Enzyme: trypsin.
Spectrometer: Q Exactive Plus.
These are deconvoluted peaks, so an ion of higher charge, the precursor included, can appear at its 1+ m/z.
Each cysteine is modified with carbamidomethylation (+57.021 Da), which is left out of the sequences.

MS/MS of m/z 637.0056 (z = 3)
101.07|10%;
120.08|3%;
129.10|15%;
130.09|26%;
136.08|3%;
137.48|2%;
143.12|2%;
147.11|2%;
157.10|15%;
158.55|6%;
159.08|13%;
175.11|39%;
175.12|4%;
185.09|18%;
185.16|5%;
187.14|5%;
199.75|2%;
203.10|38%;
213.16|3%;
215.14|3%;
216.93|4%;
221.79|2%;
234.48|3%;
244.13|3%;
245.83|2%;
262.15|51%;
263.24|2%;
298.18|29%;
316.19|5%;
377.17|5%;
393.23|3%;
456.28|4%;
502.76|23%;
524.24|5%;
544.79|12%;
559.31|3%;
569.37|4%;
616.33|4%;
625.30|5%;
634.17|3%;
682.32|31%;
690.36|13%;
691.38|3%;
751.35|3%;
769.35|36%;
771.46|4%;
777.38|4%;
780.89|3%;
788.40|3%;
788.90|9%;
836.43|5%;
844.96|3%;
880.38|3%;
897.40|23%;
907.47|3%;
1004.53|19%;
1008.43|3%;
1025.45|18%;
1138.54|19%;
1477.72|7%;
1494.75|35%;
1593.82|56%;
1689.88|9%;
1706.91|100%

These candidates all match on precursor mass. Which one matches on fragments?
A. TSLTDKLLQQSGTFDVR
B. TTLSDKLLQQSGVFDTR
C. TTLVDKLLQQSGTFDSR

(C)
Counting the matched b and y ions gives 1 for A, 5 for B and 17 for C.

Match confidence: very high
Marked peaks: {"imm(Q)": 101.07, "imm(F)": 120.08, "internal GT": 159.08, "a2": 175.11, "y1": 175.12, "b2-H2O": 185.09, "internal LV-CO": 185.16, "internal TL-CO": 187.14, "b2": 203.10, "internal LV": 213.16, "internal TL": 215.14, "internal DK": 244.13, "y2": 262.15, "b3-H2O": 298.18, "b3": 316.19, "y3": 377.17, "internal LVDK": 456.28, "y4": 524.24, "y5": 625.30, "y6": 682.32, "y12(2+)": 690.36, "y7-H2O": 751.35, "y7": 769.35, "b7": 771.46, "y14-H2O(2+)": 788.40, "y14-NH3(2+)": 788.90, "y15-H2O(2+)": 844.96, "y8-NH3": 880.38, "y8": 897.40, "y9-NH3": 1008.43, "y9": 1025.45, "y10": 1138.54, "y13-NH3": 1477.72, "y13": 1494.75, "y14": 1593.82, "y15-NH3": 1689.88, "y15": 1706.91}